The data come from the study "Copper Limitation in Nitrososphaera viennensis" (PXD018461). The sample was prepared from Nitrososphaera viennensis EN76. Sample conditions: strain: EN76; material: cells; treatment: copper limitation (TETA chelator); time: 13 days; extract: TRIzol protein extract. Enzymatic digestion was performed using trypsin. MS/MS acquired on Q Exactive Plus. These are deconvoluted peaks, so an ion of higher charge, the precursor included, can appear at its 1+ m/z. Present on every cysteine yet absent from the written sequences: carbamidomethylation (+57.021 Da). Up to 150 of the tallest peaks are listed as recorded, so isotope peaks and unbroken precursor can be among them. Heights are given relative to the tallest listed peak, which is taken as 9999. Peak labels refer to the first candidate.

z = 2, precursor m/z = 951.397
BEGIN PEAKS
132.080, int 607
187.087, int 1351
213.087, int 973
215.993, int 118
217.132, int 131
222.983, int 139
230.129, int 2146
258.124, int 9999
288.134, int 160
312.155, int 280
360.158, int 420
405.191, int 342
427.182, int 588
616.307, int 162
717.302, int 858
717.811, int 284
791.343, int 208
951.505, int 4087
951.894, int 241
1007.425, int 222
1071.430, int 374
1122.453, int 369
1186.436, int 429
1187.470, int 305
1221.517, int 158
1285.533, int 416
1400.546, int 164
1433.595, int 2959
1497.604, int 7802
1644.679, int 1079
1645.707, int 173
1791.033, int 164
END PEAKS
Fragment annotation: 1071.430: y8; 1186.436: y9; 1285.533: y10; 1400.546: y11; 1497.604: y12; 1644.679: y13; 258.124: b2; 405.191: b3; 1007.425: y8-CH4SO; 1122.453: y9-CH4SO; 1221.517: y10-CH4SO; 1433.595: y12-CH4SO; 230.129: a2; 213.087: internal PD; 312.155: internal PDV; 360.158: internal FPD; 427.182: internal PDVD
Best candidate: AWFPDVDEM[+15.9949]MRDMDK [0.30]; else AWFPDVDEMMRDM[+15.9949]DK [0.30]; else AWFPDVDEMM[+15.9949]RDMDK [0.25]
Species: Nitrososphaera viennensis; Measured neutral mass: 1900.779 Da